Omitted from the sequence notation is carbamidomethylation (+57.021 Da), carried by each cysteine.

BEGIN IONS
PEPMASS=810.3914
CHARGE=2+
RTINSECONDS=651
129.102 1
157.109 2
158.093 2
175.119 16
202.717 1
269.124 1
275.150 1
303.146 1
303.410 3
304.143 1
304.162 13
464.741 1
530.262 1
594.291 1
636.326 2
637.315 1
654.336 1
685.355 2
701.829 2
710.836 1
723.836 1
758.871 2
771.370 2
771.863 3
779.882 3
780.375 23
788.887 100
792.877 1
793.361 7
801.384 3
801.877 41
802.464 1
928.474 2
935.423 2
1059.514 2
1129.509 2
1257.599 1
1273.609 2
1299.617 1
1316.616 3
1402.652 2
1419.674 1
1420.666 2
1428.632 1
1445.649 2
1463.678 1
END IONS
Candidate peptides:
1. (carb)-RYKGHSGVMQEER - medium
2. RYK(carb)GHSGVMQEER - very low
From protein: Uncharacterized protein (NITINOP_2213, A0A0S4KRT9); Residues: 7-19; Neutral mass: 1618.768 Da
Ion assignments, taking the likeliest candidate: {"801.88": "parent-NH3(2+)", "175.12": "y1", "304.16": "y2", "1316.62": "b11", "801.38": "parent-H2O(2+)", "935.42": "y8", "1129.51": "y10", "157.11": "y1-H2O", "1420.67": "y12", "1445.65": "b12", "1402.65": "y12-H2O", "701.83": "y12-H2O(2+)", "158.09": "y1-NH3", "1059.51": "b9", "928.47": "b8", "685.36": "b5", "1428.63": "b12-NH3", "710.84": "y12(2+)", "530.26": "b9(2+)", "594.29": "b10(2+)", "1257.60": "y11", "464.74": "b8(2+)"}

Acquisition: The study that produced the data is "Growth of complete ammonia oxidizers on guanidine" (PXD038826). Sample organism: Candidatus Nitrospira inopinata. Enzymatic digestion was performed using trypsin. Instrument used: Q Exactive HF. Fragmentation used: HCD.